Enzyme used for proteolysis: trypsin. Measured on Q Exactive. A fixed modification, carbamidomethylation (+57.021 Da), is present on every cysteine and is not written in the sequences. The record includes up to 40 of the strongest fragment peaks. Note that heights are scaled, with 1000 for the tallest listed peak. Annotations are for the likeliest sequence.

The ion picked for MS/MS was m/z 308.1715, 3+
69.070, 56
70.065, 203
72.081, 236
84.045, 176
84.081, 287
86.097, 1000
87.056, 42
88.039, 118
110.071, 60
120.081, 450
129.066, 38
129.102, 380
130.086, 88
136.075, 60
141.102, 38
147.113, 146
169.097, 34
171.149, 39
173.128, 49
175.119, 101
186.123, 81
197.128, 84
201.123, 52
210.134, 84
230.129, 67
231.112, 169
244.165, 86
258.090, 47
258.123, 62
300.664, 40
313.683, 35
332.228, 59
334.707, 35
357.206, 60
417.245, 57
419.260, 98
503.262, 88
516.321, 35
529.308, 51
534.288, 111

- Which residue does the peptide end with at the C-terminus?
  K = lysine.

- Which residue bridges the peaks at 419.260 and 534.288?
  Spacing 115.028 -> aspartate (D), residue mass 115.027.

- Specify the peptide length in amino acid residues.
  The peptide is 8 residues long.

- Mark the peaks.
  y1 +K 147.11; y3 +GK 332.23; y4 +S 419.26; y4 2+ 210.13; y5 +D 534.29; y1-H2O 129.10; y1-NH3 130.09; b2-H2O 258.12; internal GK 186.12; imm Q-NH3 84.05; imm K-NH3 84.08; imm L/I 86.10; imm D 88.04; imm F 120.08

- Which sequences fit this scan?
  QFLDSGKK
Probability: 0.99

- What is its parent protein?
  UTP--glucose-1-phosphate uridylyltransferase (MEDL_63916, A0A8S3VF90), residues 182 to 189.

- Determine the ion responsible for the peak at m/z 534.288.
  m/z 534.288 is y5: the last 5 residues (DSGKK), charge 1+.

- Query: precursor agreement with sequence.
  The theoretical value, m/z 308.1713, yields a relative error of +0.7 ppm.

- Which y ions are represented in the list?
  y1, y3, y4 and y5.